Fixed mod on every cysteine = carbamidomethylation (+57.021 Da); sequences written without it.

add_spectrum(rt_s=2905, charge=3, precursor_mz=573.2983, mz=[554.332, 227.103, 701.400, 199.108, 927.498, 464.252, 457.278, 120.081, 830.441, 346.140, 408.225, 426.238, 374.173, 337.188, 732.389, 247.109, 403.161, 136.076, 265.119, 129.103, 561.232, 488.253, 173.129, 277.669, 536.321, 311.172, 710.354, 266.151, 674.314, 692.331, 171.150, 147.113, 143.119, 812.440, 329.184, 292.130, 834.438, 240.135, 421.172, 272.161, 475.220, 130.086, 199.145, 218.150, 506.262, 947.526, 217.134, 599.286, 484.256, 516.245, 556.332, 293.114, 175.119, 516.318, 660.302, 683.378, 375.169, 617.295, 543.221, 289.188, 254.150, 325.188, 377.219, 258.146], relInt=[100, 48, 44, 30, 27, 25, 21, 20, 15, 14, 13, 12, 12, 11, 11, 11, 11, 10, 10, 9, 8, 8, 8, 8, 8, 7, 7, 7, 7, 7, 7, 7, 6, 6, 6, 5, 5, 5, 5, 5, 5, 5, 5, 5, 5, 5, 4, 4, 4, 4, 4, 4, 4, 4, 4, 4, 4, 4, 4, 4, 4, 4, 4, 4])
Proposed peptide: EYAGITGVPEFPPAAAK
Match probability: 0.99
Close rivals: none
Modified residues: none; Calculated monoisotopic mass: 1716.8723 Da; Mass error: +0.5 ppm; Bonds covered: 11 of 16; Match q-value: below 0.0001; Protein match: Aspartate aminotransferase (FUG_LOCUS296850, A0A4U9FAG3); Position in protein: 89-105; Residues whose order the peaks leave open: E1-Y2, A3-G4, I5-G7, P13-A14
Explained peaks: y6 (554.332) | internal PE (227.103) | y7 (701.400) | internal PE-CO (199.108) | y9 (927.498) | y9 2+ (464.252) | y5 (457.278) | F immonium (120.081) | y8 (830.441) | b3-H2O (346.140) | internal PPAAA (408.225) | internal PEF (374.173) | internal PPAA (337.188) | b4-H2O (403.161) | Y immonium (136.076) | a2 (265.119) | y1-H2O (129.103) | y6 2+ (277.669) | internal PAAA (311.172) | internal PPA (266.151) | b7-H2O (674.314) | b7 (692.331) | y1 (147.113) | y8-H2O (812.440) | internal GITG (329.184) | internal YAG (292.130) | internal PAA (240.135) | b4 (421.172) | y3-NH3 (272.161) | y1-NH3 (130.086) | y2 (218.150) | b5-H2O (516.245) | b2 (293.114) | b6-H2O (617.295) | y3 (289.188) | internal GVP (254.150) | internal TGV (258.146)

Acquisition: The sample under study is from Fusarium graminearum. Recorded for this sample: extract: stress granule-enriched fraction. Cleavage enzyme: trypsin. Instrument of acquisition: Q Exactive.